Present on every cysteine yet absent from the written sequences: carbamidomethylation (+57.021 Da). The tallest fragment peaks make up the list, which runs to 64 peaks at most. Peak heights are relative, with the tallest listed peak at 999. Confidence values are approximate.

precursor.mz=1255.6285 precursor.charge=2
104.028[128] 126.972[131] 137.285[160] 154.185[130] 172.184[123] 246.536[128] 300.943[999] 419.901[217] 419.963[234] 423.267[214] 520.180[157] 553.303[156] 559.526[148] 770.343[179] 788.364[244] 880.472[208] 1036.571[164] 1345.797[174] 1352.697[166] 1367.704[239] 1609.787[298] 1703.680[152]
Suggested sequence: TEDPMTIINQMEAGVSAEAVYIK
Confidence: strong, 90%
Lower-ranked matches: none close
Chemical formula: C108H176N26O38S2
Calculated monoisotopic mass: 2509.2080 Da
Error: +13.7 ppm
Explained intensity: 33%
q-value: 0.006
Protein match: UDP-N-acetylmuramoyl-L-alanyl-D-glutamate--2,6-diaminopimelate ligase (murE, A0A1D2LWG4)
Position in protein: 411-433
Taxon: Brochothrix thermosphacta
Annotation: 423.267: y3, 770.343: b7-18, 788.364: b7, 880.472: y8, 1036.571: y10, 1367.704: y13, 1609.787: y15

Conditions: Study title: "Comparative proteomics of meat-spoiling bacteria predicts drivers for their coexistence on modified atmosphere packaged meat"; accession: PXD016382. Sample details: material: bacterial cells; medium: meat simulation medium; time: exponential growth phase. Peptides were generated by digestion with trypsin. How were the spectra acquired? On Q Exactive HF-X, using HCD.